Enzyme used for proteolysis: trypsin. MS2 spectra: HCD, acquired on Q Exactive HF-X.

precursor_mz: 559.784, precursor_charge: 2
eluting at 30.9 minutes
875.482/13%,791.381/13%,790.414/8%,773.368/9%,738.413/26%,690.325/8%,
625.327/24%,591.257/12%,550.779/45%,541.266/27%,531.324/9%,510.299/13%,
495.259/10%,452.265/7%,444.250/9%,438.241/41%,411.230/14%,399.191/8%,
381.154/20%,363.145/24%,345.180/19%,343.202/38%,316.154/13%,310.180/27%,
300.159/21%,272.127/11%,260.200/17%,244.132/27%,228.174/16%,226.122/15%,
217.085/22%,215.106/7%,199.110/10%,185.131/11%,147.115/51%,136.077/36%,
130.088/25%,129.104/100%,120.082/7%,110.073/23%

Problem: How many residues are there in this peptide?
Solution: Residues: 9.

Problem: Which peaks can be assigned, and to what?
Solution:
147.115,y1
310.180,y2
411.230,y3
510.299,y4
625.327,y5
738.413,y6
875.482,y7
438.241,y7^2
495.259,y8^2
381.154,b3
129.104,y1-18
130.088,y1-17
363.145,b3-18
591.257,b5-18
690.325,b6-18
791.381,b7-18
550.779,precursor-18^2
215.106,int. DV
316.154,int. DVT
110.073,imm. H
136.077,imm. Y

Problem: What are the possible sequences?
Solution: ENHIDVTYK - 99%

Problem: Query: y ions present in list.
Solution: y1, y2, y3, y4, y5, y6, y7 and y8.

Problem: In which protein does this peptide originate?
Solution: ATP-grasp domain-containing protein (KII88_00955, A0AB35FX43, Leuconostoc gelidum), residues 520 to 528; it is shared, with other genes numbering 2.

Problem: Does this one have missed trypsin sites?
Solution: No missed sites.